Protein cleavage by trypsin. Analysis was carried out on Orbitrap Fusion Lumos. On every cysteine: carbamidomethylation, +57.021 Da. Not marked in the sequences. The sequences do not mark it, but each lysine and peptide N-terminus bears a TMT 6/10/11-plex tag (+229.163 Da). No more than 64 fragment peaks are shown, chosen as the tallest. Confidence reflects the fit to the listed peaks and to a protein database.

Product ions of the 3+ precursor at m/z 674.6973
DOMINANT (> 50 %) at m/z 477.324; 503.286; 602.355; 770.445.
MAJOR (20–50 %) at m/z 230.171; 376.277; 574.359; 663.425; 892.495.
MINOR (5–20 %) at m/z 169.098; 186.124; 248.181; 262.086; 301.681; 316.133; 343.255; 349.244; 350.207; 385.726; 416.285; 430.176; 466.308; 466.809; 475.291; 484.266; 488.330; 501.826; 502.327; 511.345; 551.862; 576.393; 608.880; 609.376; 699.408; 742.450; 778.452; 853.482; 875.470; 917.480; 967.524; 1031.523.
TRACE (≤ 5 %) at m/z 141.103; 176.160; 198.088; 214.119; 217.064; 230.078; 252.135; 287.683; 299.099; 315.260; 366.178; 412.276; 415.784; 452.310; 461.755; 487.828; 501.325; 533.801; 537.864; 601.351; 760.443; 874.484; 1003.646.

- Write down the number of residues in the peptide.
  A total of 14 residues.

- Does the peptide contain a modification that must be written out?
  Yes, the following: oxidation on M6.

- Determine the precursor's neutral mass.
  With 1.00728 as the proton mass, (m/z − 1.00728) × 3 = 2021.070 Da.

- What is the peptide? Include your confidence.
  LCVPAM(+15.99)NVNDSVTK
Est. probability: 99%
Alternative assignments: none close

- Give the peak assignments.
  141.10 int(PA-CO), 169.10 int(PA), 186.12 int(NV-CO), 214.12 int(NV), 230.08 int(ND), 230.17 whole tag, 262.09 int(M(+15.99)N), 315.26 a1, 316.13 int(PAM(+15.99)), 343.26 b1, 376.28 y1, 430.18 int(PAM(+15.99)N), 475.29 a2, 477.32 y2, 503.29 b2, 574.36 a3, 576.39 y3, 602.36 b3, 663.43 y4, 699.41 b4, 742.45 a5, 760.44 y5-H2O, 770.45 b5, 778.45 y5, 853.48 b6-CH4SO, 874.48 y6-H2O, 875.47 y6-NH3, 892.50 y6, 917.48 b6, 967.52 b7-CH4SO, 1031.52 b7

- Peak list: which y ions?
  y1, y2, y3, y4, y5 and y6.

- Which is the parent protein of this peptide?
  Putative adenosylhomocysteinase 3 (Ahcyl2, Q68FL4), residues 354 to 367 (shared; other genes: 1).

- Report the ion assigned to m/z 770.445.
  The ion b5 accounts for m/z 770.445: the first 5 residues (LCVPA), charge 1+.